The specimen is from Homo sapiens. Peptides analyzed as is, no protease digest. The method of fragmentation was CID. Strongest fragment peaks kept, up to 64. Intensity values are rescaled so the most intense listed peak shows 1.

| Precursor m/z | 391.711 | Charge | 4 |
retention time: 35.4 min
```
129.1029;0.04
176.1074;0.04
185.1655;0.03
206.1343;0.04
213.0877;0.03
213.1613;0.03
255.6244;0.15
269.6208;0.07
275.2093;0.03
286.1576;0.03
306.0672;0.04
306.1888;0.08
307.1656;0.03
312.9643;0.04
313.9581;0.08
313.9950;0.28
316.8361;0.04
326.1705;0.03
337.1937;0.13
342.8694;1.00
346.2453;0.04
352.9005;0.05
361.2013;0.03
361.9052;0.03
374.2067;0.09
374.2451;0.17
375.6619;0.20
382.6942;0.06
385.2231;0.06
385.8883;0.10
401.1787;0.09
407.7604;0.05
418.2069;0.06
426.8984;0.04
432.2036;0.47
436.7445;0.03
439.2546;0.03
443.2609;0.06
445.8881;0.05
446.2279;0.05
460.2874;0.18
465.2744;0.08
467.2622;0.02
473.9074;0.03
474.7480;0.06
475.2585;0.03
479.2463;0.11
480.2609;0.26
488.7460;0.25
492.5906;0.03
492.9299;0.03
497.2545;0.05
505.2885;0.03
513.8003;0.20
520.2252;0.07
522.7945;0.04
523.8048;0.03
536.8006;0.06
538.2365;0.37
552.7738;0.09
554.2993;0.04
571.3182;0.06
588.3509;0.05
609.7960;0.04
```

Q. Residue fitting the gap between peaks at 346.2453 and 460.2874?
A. Gap of 114.0421 observed, consistent with residue mass 114.0429 for asparagine (N).

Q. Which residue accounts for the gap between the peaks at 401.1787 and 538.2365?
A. Gap 137.0578: histidine (H), residue mass 137.0589.

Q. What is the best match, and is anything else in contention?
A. REDHPDLIQNAKK
Confidence: 99%

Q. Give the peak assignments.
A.
129.10  y(1)-H2O
213.09  int(PD)
269.62  b(4)^2+
275.21  y(2)
326.17  int(PDL)
342.87  y(9)^3+
346.25  y(3)
375.66  b(6)^2+
401.18  b(3)
407.76  y(7)^2+
426.90  y(11)^3+
432.20  b(7)^2+
439.25  int(PDLI)
443.26  y(4)-NH3
460.29  y(4)
465.27  y(8)^2+
488.75  b(8)^2+
505.29  y(9)-NH3^2+
513.80  y(9)^2+
520.23  b(4)-H2O
538.24  b(4)
552.77  b(9)^2+
571.32  y(5)-NH3
588.35  y(5)
609.80  b(10)^2+

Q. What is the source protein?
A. Nucleolar transcription factor 1 (UBTF, P17480), residues 180 to 192.

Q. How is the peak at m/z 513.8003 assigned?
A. The annotation at m/z 513.8003 is y(9)^2+, which stands for the last 9 residues (PDLIQNAKK), charge 2+.

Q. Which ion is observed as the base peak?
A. That peak, m/z 342.8694, is y(9)^3+: the last 9 residues (PDLIQNAKK), charge 3+.